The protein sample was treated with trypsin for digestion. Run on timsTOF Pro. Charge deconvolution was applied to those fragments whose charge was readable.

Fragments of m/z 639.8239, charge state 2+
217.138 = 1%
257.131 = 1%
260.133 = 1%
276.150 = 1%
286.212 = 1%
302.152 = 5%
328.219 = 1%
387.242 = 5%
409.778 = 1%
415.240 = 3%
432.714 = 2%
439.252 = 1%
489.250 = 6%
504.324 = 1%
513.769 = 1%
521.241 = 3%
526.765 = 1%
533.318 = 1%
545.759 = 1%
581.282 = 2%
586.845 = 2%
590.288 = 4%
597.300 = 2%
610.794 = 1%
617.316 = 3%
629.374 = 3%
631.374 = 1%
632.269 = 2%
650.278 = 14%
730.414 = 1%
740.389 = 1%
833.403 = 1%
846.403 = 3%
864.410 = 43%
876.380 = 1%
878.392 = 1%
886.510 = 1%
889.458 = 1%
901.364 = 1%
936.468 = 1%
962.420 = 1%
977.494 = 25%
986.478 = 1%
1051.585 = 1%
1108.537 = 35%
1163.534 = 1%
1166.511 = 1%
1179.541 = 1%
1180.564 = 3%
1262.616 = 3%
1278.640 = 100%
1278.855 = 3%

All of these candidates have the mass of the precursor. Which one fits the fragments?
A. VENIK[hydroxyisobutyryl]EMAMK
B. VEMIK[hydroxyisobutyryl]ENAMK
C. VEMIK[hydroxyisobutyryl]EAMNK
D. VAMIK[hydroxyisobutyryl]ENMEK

VAMIK[hydroxyisobutyryl]ENMEK, candidate D.

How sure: probable, 90%
Peak annotations: y2 at 276.15, b3 at 302.15, internal IK[hydroxyisobutyryl] at 328.22, a4 at 387.24, b4 at 415.24, y6²⁺ at 432.71, y7²⁺ at 489.25, y4 at 521.24, y8-H2O²⁺ at 545.76, y9-H2O²⁺ at 581.28, y9²⁺ at 590.29, b5 at 629.37, y5-H2O at 632.27, y5 at 650.28, b6-H2O at 740.39, y6-H2O at 846.40, y6 at 864.41, y7 at 977.49, b8-NH3 at 986.48, y8 at 1108.54, parent at 1278.64